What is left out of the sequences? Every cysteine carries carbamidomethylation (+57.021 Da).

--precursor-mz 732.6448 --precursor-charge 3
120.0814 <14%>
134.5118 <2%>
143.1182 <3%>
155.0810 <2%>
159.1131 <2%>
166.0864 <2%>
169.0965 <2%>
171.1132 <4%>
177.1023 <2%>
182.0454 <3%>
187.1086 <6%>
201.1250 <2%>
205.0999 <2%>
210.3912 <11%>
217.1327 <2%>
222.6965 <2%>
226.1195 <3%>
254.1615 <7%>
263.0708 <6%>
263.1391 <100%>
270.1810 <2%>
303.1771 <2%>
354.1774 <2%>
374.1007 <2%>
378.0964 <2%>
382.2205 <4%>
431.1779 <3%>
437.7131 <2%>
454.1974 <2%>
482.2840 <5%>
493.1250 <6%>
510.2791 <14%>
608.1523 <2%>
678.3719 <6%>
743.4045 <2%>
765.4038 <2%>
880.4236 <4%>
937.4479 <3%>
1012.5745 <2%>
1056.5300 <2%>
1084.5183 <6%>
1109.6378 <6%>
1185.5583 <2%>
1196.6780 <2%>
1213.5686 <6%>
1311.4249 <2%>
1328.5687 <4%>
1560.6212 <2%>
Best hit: RPQQPASN(+0.98)GFEDM(+15.99)DDDIPF
Confidence: near certain, 99%
Mods: deamidation on N8 and oxidation on M13 | Molecular formula: C93H134N24O36S | Error: +0.6 ppm | Intensity explained: 72% | Bonds covered: 11 of 18 | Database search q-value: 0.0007
Identified fragments: 120.0814 [imm F] | 166.0864 [y1] | 169.0965 [internal-PA] | 226.1195 [internal-PQ] | 254.1615 [b2] | 263.0708 [internal-DM(+15.99)] | 263.1391 [y2] | 354.1774 [internal-PQQ] | 378.0964 [internal-DM(+15.99)D] | 382.2205 [b3] | 482.2840 [a4] | 493.1250 [internal-DM(+15.99)DD] | 510.2791 [b4] | 678.3719 [b6] | 765.4038 [b7] | 880.4236 [b8] | 937.4479 [b9] | 1056.5300 [a10] | 1084.5183 [b10] | 1185.5583 [a11] | 1213.5686 [b11]

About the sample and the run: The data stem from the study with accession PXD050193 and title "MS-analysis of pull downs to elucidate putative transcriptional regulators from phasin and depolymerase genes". Species: Cupriavidus necator H16. Sample conditions: strain: Re2058/pCB113 (derived from H16); material: promoter pull-down eluate from crude protein extract; medium: mineral salts medium with canola oil and urea; treatment: promoter DNA pull-down. Cleaved with trypsin. MS used: Q Exactive HF. Multiply charged fragments may be listed at their singly charged m/z, since the data were charge-deconvoluted.